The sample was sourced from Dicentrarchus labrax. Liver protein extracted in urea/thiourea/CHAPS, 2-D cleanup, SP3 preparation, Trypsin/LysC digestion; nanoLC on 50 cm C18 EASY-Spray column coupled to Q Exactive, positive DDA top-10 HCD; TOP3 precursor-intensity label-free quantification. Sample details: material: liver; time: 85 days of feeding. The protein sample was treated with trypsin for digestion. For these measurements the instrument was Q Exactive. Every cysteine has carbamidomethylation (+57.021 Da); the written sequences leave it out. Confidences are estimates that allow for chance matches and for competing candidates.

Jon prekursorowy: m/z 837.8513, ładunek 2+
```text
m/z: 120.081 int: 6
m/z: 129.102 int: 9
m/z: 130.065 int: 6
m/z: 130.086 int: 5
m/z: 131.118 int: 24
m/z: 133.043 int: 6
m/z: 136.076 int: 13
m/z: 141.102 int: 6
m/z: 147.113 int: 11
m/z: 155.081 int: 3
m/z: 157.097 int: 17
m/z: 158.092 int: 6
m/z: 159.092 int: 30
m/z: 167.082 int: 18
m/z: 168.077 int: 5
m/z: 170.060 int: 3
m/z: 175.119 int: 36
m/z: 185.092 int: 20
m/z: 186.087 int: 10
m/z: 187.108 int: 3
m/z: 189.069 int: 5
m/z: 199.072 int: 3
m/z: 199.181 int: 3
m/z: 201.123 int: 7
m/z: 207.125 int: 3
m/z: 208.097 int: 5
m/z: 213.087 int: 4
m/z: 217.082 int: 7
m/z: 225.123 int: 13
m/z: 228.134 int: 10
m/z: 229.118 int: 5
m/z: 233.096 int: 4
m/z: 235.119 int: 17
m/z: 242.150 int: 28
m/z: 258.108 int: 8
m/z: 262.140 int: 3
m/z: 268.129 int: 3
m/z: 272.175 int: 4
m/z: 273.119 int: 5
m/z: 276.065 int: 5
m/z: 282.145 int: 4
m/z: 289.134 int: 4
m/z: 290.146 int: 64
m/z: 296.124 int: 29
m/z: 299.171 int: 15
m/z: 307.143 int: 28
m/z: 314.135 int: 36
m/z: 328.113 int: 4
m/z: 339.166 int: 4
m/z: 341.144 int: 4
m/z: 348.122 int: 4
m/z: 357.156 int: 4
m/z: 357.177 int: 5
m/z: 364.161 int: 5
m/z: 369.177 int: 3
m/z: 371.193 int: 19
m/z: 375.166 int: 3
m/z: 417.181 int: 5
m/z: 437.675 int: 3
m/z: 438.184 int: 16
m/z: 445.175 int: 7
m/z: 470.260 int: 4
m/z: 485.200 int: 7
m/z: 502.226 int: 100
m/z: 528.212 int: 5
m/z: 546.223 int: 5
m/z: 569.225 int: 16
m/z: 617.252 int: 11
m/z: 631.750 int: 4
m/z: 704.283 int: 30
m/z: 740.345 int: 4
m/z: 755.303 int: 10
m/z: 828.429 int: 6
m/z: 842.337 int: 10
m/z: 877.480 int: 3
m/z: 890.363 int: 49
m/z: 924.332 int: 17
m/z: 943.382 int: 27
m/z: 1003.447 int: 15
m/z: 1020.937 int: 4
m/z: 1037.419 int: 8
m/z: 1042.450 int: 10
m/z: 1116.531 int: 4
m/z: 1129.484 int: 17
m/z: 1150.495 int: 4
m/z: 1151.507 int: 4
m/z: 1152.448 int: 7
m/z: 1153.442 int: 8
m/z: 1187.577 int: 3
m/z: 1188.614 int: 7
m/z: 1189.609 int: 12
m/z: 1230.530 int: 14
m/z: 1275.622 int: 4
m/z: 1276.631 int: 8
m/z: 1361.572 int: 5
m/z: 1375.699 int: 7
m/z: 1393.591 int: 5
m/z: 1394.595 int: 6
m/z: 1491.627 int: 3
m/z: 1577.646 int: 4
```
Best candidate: PSEMTSVTSWMMCK (very high)
Modified residues: only the fixed ones; Formula: C69H111N17O23S4; Precursor error: -2.5 ppm; Protein match: 2-aminomuconic semialdehyde dehydrogenase (aldh8a1, A0A8C4E694); Protein positions: 178-191; Species: Dicentrarchus labrax; Stretches of unproven order: none
Peaks accounted for:
* 129.102 = y1-H2O
* 130.086 = y1-NH3
* 133.043 = immonium C(cam)
* 147.113 = y1
* 157.097 = a2
* 159.092 = immonium W
* 167.082 = b2-H2O
* 185.092 = b2
* 289.134 = y2-H2O
* 296.124 = b3-H2O
* 307.143 = y2
* 314.135 = b3
* 348.122 = int(SEM)
* 357.156 = int(TSW-H2O)
* 375.166 = int(TSW)
* 417.181 = a4
* 438.184 = y3
* 445.175 = b4
* 528.212 = b5-H2O
* 546.223 = b5
* 569.225 = y4
* 755.303 = y5
* 842.337 = y6
* 943.382 = y7
* 1042.450 = y8
* 1129.484 = y9
* 1230.530 = y10
* 1361.572 = y11
* 1577.646 = y13